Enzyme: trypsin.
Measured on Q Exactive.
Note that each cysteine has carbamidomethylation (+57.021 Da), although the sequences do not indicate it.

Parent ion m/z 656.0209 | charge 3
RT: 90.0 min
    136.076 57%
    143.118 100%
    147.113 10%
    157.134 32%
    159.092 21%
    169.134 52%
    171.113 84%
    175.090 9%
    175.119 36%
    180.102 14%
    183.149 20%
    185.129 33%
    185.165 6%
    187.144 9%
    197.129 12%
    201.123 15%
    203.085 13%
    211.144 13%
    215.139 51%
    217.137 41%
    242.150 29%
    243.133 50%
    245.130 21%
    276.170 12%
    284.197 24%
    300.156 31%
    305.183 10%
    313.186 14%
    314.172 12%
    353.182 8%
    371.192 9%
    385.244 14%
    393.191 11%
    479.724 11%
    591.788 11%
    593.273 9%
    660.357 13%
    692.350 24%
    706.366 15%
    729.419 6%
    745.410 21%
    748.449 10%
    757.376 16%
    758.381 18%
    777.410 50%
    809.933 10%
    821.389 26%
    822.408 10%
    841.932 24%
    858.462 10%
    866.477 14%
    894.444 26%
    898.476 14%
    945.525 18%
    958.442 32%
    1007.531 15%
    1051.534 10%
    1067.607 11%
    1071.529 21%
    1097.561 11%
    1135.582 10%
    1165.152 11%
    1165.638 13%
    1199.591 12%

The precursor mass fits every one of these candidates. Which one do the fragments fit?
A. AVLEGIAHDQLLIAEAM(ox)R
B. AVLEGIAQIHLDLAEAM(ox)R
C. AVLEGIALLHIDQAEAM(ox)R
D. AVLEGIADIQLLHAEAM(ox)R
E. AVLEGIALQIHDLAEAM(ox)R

E, AVLEGIALQIHDLAEAM(ox)R.

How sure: 0.99
Matched peaks: 175.119 -> y1, 393.191 -> y3, 593.273 -> y5, 821.389 -> y7, 958.442 -> y8, 479.724 -> y8++, 1071.529 -> y9, 1199.591 -> y10, 692.350 -> y12++, 777.410 -> y14++, 841.932 -> y15++, 898.476 -> y16++, 171.113 -> b2, 284.197 -> b3, 894.444 -> y8-CH4SO, 1007.531 -> y9-CH4SO, 1135.582 -> y10-CH4SO, 591.788 -> y10-NH3++, 660.357 -> y12-CH4SO++, 745.410 -> y14-CH4SO++, 809.933 -> y15-CH4SO++, 866.477 -> y16-CH4SO++, 143.118 -> a2, 242.150 -> int. GIA, 300.156 -> int. LEG, 313.186 -> int. ALQ, 314.172 -> int. LAE, 371.192 -> int. EGIA